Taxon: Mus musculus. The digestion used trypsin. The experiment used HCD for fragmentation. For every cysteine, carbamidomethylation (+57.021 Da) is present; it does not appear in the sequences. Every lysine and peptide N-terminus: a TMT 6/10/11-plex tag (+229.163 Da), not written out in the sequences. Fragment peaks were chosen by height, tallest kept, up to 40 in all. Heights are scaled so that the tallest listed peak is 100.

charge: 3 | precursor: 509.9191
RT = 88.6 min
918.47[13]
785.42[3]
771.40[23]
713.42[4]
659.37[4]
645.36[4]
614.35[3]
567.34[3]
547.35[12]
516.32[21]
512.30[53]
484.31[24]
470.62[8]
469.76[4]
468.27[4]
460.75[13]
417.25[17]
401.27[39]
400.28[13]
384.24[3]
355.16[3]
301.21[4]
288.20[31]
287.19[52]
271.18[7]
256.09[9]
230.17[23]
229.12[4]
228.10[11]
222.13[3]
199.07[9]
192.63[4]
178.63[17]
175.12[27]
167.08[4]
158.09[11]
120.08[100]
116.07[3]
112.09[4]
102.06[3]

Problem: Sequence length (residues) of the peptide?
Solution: Length: 11 residues.

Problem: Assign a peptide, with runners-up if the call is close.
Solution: GPQFGS[Phospho]EVELR (secure, 99%)

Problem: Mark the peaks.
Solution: 102.06 = immonium E; 112.09 = immonium R-NH3; 120.08 = immonium F; 158.09 = y1-NH3+; 175.12 = y1+; 229.12 = internal EV; 230.17 = cleaved tag; 271.18 = y2-NH3+; 287.19 = b1+; 288.20 = y2+; 384.24 = b2+; 417.25 = y3+; 484.31 = a3+; 512.30 = b3+; 516.32 = y4+; 645.36 = y5+; 659.37 = b4+; 771.40 = y7-H3PO4+; 785.42 = b6-H3PO4+; 918.47 = y8-H3PO4+

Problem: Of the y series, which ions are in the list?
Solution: y1, y2, y3, y4 and y5.

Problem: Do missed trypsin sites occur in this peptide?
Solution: No site was missed.

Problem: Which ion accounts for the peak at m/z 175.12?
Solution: The signal at m/z 175.12 is annotated y1+: the last residue (R), charge 1+.

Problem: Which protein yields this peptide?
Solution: Angiotensin-converting enzyme (Ace, P09470), residues 1300 to 1310.